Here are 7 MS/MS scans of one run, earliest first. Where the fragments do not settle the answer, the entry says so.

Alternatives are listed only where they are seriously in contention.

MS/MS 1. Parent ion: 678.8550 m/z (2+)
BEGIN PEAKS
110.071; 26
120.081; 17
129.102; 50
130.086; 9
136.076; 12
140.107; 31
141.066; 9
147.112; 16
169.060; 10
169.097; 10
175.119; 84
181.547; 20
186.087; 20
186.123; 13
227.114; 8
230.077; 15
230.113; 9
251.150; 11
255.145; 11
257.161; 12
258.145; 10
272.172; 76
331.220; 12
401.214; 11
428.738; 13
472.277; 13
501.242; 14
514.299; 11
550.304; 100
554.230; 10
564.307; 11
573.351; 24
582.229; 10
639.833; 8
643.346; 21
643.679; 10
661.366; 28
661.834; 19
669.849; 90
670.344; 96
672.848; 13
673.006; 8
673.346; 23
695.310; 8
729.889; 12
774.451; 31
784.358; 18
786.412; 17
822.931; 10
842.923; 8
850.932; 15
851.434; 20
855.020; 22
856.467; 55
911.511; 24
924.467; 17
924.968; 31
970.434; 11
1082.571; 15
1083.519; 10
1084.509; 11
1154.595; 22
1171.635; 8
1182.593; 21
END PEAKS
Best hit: QESRPGEWLVR
How sure: confident, 99%
Mods: none
Precursor error: +0.6 ppm
Intensity explained: 42%
From protein: Protein HTATIP2 (HTATIP2, Q9BUP3)
Organism: Homo sapiens
Fragment ions: 550.304 (y9++); 670.344 (precursor-NH3++); 669.849 (precursor-H2O++); 175.119 (y1+); 856.467 (y7+); 573.351 (y4+); 1154.595 (a10+); 1182.593 (b10+); 784.358 (b7+); 1082.571 (y9-NH3+); 501.242 (b4+); 428.738 (y7++); 257.161 (y2-NH3+); 970.434 (b8+); 1083.519 (b9+); 230.113 (a2+)

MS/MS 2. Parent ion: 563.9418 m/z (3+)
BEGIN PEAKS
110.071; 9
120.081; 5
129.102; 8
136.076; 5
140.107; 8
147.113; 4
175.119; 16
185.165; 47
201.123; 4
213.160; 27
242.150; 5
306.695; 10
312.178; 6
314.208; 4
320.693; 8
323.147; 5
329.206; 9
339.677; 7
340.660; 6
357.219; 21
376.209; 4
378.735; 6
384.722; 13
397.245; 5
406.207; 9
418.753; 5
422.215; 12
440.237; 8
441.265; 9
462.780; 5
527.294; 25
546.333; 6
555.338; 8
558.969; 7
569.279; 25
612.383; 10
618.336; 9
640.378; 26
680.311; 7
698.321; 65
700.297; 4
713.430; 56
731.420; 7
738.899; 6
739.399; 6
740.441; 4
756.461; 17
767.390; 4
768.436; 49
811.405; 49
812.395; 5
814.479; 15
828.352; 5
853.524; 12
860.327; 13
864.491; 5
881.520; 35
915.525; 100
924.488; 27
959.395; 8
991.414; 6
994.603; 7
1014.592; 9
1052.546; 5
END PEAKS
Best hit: AHNVPVLVC(cam)C(cam)ETYK
How sure: fairly confident, 90%
Mods: carbamidomethylation on C9 and carbamidomethylation on C10
Precursor error: +1.3 ppm
Intensity explained: 9%
From protein: Translation initiation factor eIF2B subunit delta (EIF2B4, Q9UI10)
Organism: Homo sapiens
Fragment ions: 860.327 (y6+); 422.215 (b4+); 110.071 (H immonium); 618.336 (b6+); 959.395 (y7+); 129.102 (y1-H2O+); 731.420 (b7+); 136.076 (Y immonium); 323.147 (b3+); 147.113 (y1+); 700.297 (y5+)
Probably co-isolated: LREQLQLLEEQHR (3+), giving 175.119 (y1+); 312.178 (y2+); 440.237 (y3+); 527.294 (b4+); 569.279 (y4+); 640.378 (b5+); 698.321 (y5+); 768.436 (b6+); 811.405 (y6+); 881.520 (b7+); 924.488 (y7+); 994.603 (b8+); 1052.546 (y8+)

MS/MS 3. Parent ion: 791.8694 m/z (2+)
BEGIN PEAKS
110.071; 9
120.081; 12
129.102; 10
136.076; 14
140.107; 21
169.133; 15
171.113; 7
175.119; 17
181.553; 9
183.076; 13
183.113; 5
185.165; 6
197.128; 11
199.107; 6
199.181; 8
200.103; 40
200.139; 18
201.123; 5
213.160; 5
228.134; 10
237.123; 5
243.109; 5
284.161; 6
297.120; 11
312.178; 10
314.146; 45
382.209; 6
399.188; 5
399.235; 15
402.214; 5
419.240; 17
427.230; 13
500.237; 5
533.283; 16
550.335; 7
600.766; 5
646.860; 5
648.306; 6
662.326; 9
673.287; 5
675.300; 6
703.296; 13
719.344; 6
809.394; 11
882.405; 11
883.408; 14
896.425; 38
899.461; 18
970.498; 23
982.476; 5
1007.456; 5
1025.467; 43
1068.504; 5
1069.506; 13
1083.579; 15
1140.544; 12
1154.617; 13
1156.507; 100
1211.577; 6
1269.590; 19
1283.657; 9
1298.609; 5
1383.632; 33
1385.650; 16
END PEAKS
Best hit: AQNIMESFENPFR
How sure: confident, 99%
Mods: none
Precursor error: -0.2 ppm
Intensity explained: 56%
From protein: Exosome complex component 10 (EXOSC10, Q01780)
Organism: Homo sapiens
Fragment ions: 1156.507 (y9+); 314.146 (b3+); 1025.467 (y8+); 200.103 (b2+); 896.425 (y7+); 1383.632 (y11+); 1269.590 (y10+); 200.139 (int(NI-CO)); 175.119 (y1+); 419.240 (y3+); 533.283 (y4+); 399.235 (a4+); 183.076 (b2-NH3+); 427.230 (b4+); 120.081 (F immonium); 297.120 (b3-NH3+); 809.394 (y6+); 228.134 (int(NI)); 662.326 (y5+); 1007.456 (y8-H2O+); 402.214 (y3-NH3+); 243.109 (int(QN))
Probably co-isolated: TPTEALASFDYIVR (2+), giving 199.107 (b2+); 500.237 (b5+); 550.335 (y4+); 899.461 (y7+); 970.498 (y8+); 1083.579 (y9+); 1154.617 (y10+); 1283.657 (y11+)

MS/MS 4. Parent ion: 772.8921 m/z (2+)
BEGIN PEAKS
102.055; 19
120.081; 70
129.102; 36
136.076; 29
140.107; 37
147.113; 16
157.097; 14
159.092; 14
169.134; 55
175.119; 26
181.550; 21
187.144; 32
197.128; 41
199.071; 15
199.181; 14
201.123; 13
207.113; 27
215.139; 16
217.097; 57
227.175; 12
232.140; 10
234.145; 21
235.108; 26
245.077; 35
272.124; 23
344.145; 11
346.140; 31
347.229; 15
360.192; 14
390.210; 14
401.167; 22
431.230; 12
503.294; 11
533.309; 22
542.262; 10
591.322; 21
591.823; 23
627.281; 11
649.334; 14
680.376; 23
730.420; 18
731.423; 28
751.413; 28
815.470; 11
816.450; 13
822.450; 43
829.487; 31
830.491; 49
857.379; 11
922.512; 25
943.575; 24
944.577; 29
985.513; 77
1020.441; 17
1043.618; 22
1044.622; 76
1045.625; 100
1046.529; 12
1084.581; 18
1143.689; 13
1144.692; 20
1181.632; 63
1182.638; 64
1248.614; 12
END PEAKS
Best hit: FSEPVYAAFWLSK
How sure: confident, 99%
Mods: none
Precursor error: -1.0 ppm
Intensity explained: 46%
Fragment ions: 985.513 (y8+); 120.081 (F immonium); 1182.638 (y10+ 13C); 1181.632 (y10+); 217.097 (b2-H2O+); 822.450 (y7+); 129.102 (y1-H2O+); 346.140 (b3-H2O+); 136.076 (Y immonium); 751.413 (y6+); 207.113 (a2+); 235.108 (b2+); 591.823 (y10++ 13C); 680.376 (y5+); 533.309 (y4+); 591.322 (y10++); 234.145 (y2+); 102.055 (E immonium); 1084.581 (y9+); 147.113 (y1+); 347.229 (y3+); 159.092 (W immonium); 649.334 (int(PVYAAF)); 360.192 (int(PVY)); 431.230 (int(PVYA)); 542.262 (b5-H2O+)
Probably co-isolated: GVDEVTIVNILTNR (2+), giving 157.097 (b2+); 175.119 (y1+); 272.124 (b3+); 390.210 (y3+); 401.167 (b4+); 503.294 (y4+); 730.420 (y6+); 829.487 (y7+); 1043.618 (y9+)

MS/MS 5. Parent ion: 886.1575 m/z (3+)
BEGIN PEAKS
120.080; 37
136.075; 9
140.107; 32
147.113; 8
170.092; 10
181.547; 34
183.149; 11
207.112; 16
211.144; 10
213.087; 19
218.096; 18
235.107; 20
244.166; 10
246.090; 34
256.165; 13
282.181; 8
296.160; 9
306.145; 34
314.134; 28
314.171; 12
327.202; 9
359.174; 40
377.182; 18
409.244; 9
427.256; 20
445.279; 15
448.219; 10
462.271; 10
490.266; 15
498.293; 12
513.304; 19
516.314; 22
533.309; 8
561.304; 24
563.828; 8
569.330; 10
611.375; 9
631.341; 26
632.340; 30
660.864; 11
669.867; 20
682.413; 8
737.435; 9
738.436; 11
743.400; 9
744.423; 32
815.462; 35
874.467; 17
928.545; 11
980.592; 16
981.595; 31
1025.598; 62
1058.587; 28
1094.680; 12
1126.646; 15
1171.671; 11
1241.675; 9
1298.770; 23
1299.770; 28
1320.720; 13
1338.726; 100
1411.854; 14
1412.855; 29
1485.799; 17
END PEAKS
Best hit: DVVVKTIISSEPYVTSLLKM(ox)YVR
How sure: fairly confident, 90%
Mods: oxidation on M20
Precursor error: -1.9 ppm
Intensity explained: 17%
From protein: Tubulin monoglutamylase TTLL4 (TTLL4, Q14679)
Organism: Homo sapiens
Fragment ions: 1025.598 (y8+); 1058.587 (y18++); 513.304 (y8++); 1485.799 (y12+); 1126.646 (y9+); 314.171 (b3+); 1171.671 (b11+); 738.436 (b7-NH3+); 743.400 (y12++); 296.160 (b3-H2O+); 1241.675 (b22++); 136.075 (Y immonium); 563.828 (y9++)

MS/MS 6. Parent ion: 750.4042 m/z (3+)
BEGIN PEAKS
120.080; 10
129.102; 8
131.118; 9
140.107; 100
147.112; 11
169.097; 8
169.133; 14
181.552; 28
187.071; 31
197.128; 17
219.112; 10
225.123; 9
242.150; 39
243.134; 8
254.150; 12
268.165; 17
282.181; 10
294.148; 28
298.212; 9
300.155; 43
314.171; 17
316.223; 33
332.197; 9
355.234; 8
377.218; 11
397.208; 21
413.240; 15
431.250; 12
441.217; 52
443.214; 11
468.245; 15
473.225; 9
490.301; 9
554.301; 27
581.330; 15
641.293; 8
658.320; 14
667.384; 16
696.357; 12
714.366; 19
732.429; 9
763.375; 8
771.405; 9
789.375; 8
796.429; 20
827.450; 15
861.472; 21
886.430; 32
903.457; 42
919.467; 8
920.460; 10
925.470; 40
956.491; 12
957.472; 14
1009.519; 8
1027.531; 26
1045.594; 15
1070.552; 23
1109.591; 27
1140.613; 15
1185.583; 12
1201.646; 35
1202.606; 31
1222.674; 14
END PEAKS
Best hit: GEILGGMAAVEQPEKPAAQPKK
How sure: tentative, 60%
Fragment ions: 300.155 (b3+); 242.150 (y4-NH3++); 187.071 (b2+); 413.240 (b4+); 658.320 (b7+); 147.112 (y1+); 129.102 (y1-H2O+); 355.234 (y3-NH3+)

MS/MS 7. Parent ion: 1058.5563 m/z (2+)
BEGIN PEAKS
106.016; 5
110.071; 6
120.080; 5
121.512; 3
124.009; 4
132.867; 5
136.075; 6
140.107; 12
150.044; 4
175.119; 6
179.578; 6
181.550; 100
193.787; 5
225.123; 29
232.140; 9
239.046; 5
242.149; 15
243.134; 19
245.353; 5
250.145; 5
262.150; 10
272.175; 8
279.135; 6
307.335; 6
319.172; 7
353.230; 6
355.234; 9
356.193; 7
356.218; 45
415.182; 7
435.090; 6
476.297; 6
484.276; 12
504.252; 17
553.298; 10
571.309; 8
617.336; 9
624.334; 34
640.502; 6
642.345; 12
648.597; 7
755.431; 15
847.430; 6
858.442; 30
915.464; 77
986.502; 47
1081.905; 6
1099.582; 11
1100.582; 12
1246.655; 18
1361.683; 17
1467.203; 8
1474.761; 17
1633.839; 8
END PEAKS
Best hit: (ac)-SLLQSALDFLAGPGSLGGASGR
How sure: confident, 99%
Mods: acetylation on the N-terminus
Precursor error: +1.0 ppm
Intensity explained: 64%
From protein: Cyclin-G-associated kinase (GAK, O14976)
Organism: Homo sapiens
Fragment ions: 915.464 (y11+); 986.502 (y12+); 356.218 (b3+); 624.334 (b6-H2O+); 858.442 (y10+); 225.123 (b2-H2O+); 243.134 (b2+); 1246.655 (y14+); 504.252 (y6+); 1361.683 (y15+); 1474.761 (y16+); 755.431 (b7+); 242.149 (int(LQ)); 642.345 (b6+); 1100.582 (y13+ 13C); 484.276 (b4+); 1099.582 (y13+); 553.298 (b5-H2O+); 232.140 (y2+); 617.336 (y7+); 355.234 (int(LLQ)); 571.309 (b5+); 319.172 (y3+); 175.119 (y1+); 120.080 (F immonium)

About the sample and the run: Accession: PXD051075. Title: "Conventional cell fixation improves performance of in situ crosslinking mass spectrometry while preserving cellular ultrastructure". The study's record names Escherichia coli and Homo sapiens. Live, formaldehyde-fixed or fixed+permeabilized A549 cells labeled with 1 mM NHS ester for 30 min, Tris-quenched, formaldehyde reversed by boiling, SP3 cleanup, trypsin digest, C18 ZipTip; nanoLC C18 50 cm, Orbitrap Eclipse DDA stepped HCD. Sample conditions: strain: A549; material: cells; treatment: 4% formaldehyde fixation; dose: 1 mM labeling reagent; time: 30 min labeling; medium: Ham's F-12K with 10% FBS. Protease for the digest: trypsin. Run on Orbitrap Eclipse, fragmented with HCD.